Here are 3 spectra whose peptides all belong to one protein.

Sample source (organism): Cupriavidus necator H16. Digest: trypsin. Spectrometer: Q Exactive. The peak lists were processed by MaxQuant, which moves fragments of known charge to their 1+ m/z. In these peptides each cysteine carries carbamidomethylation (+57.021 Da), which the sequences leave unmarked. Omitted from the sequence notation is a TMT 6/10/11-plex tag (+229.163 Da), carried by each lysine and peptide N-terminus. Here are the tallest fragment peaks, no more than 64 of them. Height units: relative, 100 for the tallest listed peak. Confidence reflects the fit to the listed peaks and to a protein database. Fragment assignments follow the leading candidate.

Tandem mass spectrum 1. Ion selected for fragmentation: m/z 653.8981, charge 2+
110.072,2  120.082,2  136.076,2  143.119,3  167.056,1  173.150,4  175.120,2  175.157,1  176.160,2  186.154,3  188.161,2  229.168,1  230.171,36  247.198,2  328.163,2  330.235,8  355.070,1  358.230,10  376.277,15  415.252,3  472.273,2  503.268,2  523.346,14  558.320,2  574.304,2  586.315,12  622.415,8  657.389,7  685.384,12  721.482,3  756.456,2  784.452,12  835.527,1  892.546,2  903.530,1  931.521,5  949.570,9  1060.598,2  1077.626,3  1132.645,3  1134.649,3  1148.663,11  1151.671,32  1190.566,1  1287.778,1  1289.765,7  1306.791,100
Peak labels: 376.28 y1 | 523.35 y2 | 622.42 y3 | 721.48 y4 | 835.53 y5 | 892.55 y6 | 949.57 y7 | 358.23 b1 | 415.25 b2 | 472.27 b3 | 586.32 b4 | 685.38 b5 | 784.45 b6 | 931.52 b7 | 330.24 a1 | 558.32 a4 | 657.39 a5 | 756.46 a6 | 903.53 a7 | 1306.79 precursor | 328.16 int. GGNV | 120.08 immonium F | 230.17 cleaved tag
Best hit: QGGNVVFK
Est. probability: 0.99

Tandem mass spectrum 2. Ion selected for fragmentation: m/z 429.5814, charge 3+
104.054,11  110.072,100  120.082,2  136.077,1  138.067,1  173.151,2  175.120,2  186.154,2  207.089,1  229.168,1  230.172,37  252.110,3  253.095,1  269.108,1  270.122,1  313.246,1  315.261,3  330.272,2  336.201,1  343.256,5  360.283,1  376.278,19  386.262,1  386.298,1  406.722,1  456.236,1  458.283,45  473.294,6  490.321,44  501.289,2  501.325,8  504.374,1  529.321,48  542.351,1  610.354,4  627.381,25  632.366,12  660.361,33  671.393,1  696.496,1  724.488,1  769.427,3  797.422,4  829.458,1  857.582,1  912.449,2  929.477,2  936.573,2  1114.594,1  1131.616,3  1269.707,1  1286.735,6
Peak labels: 376.28 y1 | 490.32 y2 | 627.38 y3 | 829.46 y5 | 343.26 b1 | 458.28 b2 | 529.32 b3 | 660.36 b4 | 797.42 b5 | 456.24 b6^2 | 473.29 y2-NH3 | 610.35 y3-NH3 | 406.72 y5-NH3^2 | 315.26 a1 | 501.33 a3 | 632.37 a4 | 769.43 a5 | 1286.74 precursor | 252.11 int. HN | 269.11 int. MH | 104.05 immonium M | 110.07 immonium H | 230.17 cleaved tag
Best hit: LDAMHNK
Est. probability: 0.99

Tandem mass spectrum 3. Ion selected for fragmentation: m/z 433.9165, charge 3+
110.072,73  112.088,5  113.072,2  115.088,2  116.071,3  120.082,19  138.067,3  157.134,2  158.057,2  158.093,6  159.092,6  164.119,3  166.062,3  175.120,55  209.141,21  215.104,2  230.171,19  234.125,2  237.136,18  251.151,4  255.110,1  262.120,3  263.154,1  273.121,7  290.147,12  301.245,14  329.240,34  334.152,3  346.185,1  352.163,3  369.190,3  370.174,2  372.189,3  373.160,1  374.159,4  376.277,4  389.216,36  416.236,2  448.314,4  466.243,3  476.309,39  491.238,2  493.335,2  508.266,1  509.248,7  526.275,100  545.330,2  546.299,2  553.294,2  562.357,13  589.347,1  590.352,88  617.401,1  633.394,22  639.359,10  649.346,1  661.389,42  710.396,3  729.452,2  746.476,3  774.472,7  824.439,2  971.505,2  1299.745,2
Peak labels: 175.12 y1 | 290.15 y2 | 389.22 y3 | 526.28 y4 | 639.36 y5 | 710.40 y6 | 824.44 y7 | 971.51 y8 | 329.24 b1 | 476.31 b2 | 590.35 b3 | 661.39 b4 | 774.47 b5 | 158.09 y1-NH3 | 273.12 y2-NH3 | 372.19 y3-NH3 | 508.27 y4-H2O | 509.25 y4-NH3 | 301.25 a1 | 448.31 a2 | 562.36 a3 | 633.39 a4 | 746.48 a5 | 1299.75 precursor | 209.14 int. HV-CO | 215.10 int. VD | 234.13 int. FN-CO | 237.14 int. HV | 251.15 int. IH | 262.12 int. FN | 352.16 int. HVD | 110.07 immonium H | 112.09 immonium R-NH3 | 120.08 immonium F | 230.17 cleaved tag
Best hit: VFNAIHVDR
Est. probability: 0.99

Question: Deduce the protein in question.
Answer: Thiol:disulfide interchange protein (H16_A0161, Q0KFA8).

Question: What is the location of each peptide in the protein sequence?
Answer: QGGNVVFK (74-81), LDAMHNK (107-113), VFNAIHVDR (114-122).

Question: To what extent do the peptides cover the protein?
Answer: That is 24 of 211 residues, so 11%.